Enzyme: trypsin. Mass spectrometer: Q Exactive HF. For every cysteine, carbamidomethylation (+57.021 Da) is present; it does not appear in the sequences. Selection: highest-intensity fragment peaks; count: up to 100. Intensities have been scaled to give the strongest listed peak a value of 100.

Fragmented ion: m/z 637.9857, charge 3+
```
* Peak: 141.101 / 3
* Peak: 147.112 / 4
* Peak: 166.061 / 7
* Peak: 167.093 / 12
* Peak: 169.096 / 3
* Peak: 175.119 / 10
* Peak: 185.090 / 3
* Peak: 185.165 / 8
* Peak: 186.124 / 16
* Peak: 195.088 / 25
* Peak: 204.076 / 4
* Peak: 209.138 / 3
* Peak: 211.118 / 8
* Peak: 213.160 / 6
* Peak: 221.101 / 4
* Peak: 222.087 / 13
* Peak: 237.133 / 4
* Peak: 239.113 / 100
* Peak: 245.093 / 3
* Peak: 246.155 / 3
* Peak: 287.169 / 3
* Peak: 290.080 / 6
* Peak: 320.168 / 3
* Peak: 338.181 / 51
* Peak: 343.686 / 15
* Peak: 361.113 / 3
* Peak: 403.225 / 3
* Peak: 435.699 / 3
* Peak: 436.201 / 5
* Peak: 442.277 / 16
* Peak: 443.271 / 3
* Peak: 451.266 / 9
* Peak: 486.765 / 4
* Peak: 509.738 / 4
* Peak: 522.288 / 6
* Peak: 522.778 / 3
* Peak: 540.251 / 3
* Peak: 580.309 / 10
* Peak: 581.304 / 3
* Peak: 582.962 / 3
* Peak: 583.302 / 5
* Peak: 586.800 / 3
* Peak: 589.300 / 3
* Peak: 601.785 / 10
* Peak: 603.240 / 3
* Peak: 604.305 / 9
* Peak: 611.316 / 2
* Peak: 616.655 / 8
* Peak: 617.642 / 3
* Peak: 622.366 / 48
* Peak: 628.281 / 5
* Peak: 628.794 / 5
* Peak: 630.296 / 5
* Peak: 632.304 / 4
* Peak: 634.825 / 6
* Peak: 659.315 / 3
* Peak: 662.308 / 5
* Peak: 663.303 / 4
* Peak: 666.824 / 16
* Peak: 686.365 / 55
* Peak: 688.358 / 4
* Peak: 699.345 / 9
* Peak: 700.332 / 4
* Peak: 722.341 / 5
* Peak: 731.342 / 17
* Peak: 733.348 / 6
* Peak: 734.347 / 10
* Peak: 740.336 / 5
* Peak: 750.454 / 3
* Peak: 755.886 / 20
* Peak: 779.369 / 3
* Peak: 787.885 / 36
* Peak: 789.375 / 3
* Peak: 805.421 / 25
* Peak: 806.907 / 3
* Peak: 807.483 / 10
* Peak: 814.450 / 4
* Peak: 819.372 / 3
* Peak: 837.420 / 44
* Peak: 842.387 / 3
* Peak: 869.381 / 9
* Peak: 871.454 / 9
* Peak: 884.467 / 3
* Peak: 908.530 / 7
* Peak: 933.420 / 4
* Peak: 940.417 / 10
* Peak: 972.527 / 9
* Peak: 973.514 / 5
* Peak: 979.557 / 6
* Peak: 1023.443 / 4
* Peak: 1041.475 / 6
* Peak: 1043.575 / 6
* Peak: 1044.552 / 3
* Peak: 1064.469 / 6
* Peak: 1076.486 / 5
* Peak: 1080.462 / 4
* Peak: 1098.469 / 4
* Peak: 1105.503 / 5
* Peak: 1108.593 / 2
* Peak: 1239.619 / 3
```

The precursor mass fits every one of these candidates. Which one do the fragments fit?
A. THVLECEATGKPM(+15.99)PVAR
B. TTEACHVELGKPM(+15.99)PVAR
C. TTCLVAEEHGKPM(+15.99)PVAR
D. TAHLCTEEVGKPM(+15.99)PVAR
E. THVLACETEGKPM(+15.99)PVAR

A, sequence THVLECEATGKPM(+15.99)PVAR.

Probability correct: 0.99
Peak labels: 175.119: y1; 246.155: y2; 442.277: y4; 686.365: y6; 343.686: y6++; 814.450: y7; 972.527: y9; 486.765: y9++; 1043.575: y10; 522.288: y10++; 586.800: y11++; 666.824: y12++; 731.342: y13++; 787.885: y14++; 837.420: y15++; 604.305: y16+++; 239.113: b2; 338.181: b3; 451.266: b4; 580.309: b5; 740.336: b6; 869.381: b7; 940.417: b8; 1041.475: b9; 622.366: y6-CH4SO; 807.483: y8-CH4SO; 908.530: y9-CH4SO; 634.825: y12-CH4SO++; 699.345: y13-CH4SO++; 755.886: y14-CH4SO++; 779.369: y14-NH3++; 805.421: y15-CH4SO++; 221.101: b2-H2O; 320.168: b3-H2O; 1023.443: b9-H2O; 1080.462: b10-H2O; 211.118: a2; 616.655: precursor-CH4SO+++; 632.304: precursor-NH3+++; 185.165: VL-CO internal; 186.124: GK internal; 209.138: HV-CO internal; 213.160: VL internal; 237.133: HV internal; 245.093: PM(+15.99) internal; 287.169: TGK internal; 290.080: EC internal